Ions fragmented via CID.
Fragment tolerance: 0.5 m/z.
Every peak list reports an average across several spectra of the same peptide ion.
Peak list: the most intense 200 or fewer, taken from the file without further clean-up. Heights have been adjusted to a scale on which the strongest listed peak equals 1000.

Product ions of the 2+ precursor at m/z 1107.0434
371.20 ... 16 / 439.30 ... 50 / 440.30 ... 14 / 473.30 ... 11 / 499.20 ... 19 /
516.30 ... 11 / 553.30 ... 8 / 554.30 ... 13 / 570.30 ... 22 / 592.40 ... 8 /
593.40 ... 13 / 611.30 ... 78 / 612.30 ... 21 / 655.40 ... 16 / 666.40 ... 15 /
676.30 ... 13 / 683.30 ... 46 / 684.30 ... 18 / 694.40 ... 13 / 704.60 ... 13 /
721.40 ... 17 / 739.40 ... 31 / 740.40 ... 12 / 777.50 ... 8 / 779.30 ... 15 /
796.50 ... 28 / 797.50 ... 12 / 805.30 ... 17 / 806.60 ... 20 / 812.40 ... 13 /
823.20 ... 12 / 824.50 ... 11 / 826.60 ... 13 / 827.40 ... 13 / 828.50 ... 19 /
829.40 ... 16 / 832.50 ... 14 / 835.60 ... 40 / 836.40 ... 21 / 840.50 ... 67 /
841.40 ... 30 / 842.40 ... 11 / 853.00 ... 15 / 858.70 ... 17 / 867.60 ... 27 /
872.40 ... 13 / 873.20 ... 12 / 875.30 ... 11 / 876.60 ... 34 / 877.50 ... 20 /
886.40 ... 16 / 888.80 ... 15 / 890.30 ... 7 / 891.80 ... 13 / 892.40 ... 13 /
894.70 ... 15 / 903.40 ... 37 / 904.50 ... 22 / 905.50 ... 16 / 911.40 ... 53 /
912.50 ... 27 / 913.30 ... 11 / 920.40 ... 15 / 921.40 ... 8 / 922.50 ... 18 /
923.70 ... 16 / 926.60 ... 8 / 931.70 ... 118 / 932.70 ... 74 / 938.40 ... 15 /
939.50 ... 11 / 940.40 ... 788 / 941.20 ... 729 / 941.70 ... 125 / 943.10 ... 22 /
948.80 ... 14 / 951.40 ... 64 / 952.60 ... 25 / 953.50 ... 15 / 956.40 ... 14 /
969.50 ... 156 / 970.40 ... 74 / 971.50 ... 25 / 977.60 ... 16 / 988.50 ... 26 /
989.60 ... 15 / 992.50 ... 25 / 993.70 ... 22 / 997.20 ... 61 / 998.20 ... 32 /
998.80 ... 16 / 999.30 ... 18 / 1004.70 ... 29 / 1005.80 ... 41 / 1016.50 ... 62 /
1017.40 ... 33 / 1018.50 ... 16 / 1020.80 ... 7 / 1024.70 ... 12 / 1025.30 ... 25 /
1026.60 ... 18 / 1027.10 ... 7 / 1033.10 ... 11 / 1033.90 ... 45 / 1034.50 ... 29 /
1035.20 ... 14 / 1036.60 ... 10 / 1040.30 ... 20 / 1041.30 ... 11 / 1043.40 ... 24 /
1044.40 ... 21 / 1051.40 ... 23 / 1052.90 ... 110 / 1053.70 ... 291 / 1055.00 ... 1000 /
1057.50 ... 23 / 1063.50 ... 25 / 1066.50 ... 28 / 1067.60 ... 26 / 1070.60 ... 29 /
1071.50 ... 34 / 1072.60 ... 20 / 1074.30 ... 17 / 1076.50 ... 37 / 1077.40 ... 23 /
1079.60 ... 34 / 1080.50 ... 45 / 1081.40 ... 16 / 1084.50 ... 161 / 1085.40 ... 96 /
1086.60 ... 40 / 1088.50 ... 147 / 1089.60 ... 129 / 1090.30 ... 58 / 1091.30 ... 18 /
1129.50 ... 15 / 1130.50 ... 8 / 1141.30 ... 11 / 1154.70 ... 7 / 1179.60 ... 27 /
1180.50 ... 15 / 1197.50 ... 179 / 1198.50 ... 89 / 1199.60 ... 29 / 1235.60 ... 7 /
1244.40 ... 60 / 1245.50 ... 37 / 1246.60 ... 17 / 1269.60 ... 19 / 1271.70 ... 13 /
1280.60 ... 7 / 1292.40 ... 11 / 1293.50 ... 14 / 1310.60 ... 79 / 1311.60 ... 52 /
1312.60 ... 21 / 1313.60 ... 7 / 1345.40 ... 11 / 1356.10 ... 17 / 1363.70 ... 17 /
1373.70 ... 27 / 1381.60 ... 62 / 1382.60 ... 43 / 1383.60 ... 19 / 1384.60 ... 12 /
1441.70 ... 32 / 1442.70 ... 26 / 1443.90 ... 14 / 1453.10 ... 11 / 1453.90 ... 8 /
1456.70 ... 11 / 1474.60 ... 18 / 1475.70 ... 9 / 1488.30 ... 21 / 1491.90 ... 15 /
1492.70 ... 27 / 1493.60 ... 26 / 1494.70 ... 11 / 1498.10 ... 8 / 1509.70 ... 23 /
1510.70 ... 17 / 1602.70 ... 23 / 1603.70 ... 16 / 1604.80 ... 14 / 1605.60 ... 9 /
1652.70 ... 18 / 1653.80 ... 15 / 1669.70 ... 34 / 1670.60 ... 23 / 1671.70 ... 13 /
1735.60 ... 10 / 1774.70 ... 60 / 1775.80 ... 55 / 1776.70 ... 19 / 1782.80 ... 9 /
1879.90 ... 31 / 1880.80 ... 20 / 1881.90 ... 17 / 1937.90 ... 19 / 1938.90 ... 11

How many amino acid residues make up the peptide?
Length: 19 residues.

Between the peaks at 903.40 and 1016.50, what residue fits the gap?
That is a gap of 113.10, so it matches leucine or isoleucine (L/I) (residue mass 113.08).

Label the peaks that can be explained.
439.30: y3 +YEK
611.30: y5 +GD
739.40: y6 +K
840.50: y7 +T
969.50: y8 +E
1084.50: y9 +D
1197.50: y10 +L
1310.60: y11 +I
1381.60: y12 +A
1509.70: y13 +Q
1669.70: y14 +C[Carbamidomethyl]
1879.90: y16 +PL
940.40: y16++
903.40: b8
1016.50: b9 +I
1373.70: b12 +LDE
1602.70: b14 +TK
1774.70: b16 +GD
951.40: y8-H2O
1066.50: y9-H2O
1179.60: y10-H2O
1492.70: y13-NH3
931.70: y16-H2O++
440.30: y3 13C
612.30: y5 13C
740.40: y6 13C
841.40: y7 13C
904.50: b8 13C
952.60: y8-H2O 13C
970.40: y8 13C
1017.40: b9 13C
1085.40: y9 13C
1180.50: y10-H2O 13C
1198.50: y10 13C
1311.60: y11 13C
1382.60: y12 13C
1493.60: y13-NH3 13C
1510.70: y13 13C
1603.70: b14 13C
1670.60: y14 13C
1775.80: b16 13C
1880.80: y16 13C

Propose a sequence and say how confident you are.
YGIPLC[Carbamidomethyl]QAILDETKGDYEK, 99%

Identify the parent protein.
Annexin A1 (Anxa1, P07150), residues 319 to 337.